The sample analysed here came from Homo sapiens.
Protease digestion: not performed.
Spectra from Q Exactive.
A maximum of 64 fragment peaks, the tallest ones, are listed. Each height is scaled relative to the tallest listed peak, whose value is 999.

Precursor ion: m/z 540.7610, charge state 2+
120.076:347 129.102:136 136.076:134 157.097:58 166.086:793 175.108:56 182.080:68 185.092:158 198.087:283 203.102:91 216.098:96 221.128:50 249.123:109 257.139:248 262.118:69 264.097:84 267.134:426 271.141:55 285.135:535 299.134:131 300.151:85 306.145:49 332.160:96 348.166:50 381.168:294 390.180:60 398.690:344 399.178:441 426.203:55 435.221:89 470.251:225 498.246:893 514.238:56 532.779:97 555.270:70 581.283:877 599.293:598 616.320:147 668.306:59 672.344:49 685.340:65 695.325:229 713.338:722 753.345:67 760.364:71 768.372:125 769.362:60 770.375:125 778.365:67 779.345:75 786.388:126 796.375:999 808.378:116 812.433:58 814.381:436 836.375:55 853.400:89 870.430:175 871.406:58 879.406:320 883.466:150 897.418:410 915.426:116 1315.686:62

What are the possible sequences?
#1 HFNVTNTTF (prob. 99%)

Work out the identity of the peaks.
498.246 [b4] | 581.283 [b5-H2O] | 166.086 [y1] | 713.338 [b6] | 599.293 [b5] | 285.135 [b2] | 399.178 [b3] | 814.381 [b7] | 267.134 [y2] | 897.418 [b8-H2O] | 398.690 [b7-H2O²⁺] | 381.168 [b3-H2O] | 198.087 [int. TN-H2O] | 257.139 [a2] | 695.325 [b6-H2O] | 470.251 [a4] | 185.092 [int. TT-H2O] | 786.388 [a7] | 915.426 [b8] | 249.123 [y2-H2O] | 216.098 [int. TN] | 203.102 [int. TT] | 300.151 [b5²⁺] | 262.118 [int. FN] | 778.365 [y7-H2O] | 685.340 [a6] | 175.108 [int. TT-CO] | 348.166 [b6-H2O²⁺]

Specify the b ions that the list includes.
b2, b3, b4, b5, b6, b7 and b8.

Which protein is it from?
Protein ENL (MLLT1, Q03111), residues 527 to 535.

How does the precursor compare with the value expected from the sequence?
The calculated m/z is 540.7591, so the error is +3.5 ppm.